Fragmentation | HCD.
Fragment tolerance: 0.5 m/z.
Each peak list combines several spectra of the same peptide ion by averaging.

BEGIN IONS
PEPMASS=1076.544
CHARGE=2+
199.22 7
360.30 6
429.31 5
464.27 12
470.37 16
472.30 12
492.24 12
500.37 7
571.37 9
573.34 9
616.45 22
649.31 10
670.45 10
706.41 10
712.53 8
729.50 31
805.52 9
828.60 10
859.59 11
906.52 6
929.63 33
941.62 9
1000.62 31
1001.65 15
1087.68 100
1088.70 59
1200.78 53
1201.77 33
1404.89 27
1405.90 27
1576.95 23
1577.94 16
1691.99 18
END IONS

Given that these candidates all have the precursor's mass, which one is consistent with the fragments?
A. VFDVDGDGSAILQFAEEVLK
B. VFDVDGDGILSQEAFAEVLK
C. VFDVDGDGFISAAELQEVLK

C fits best.

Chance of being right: 0.99
Ion assignments:
  470.37 y4-H2O+
  616.45 y5+
  712.53 y6-NH3+
  729.50 y6+
  805.52 b8+
  929.63 y8+
  1000.62 y9+
  1001.65 y9+ isotope
  1087.68 y10+
  1088.70 y10+ isotope
  1200.78 y11+
  1201.77 y11+ isotope
  1404.89 y13+
  1405.90 y13+ isotope
  1576.95 y15+
  1577.94 y15+ isotope
  1691.99 y16+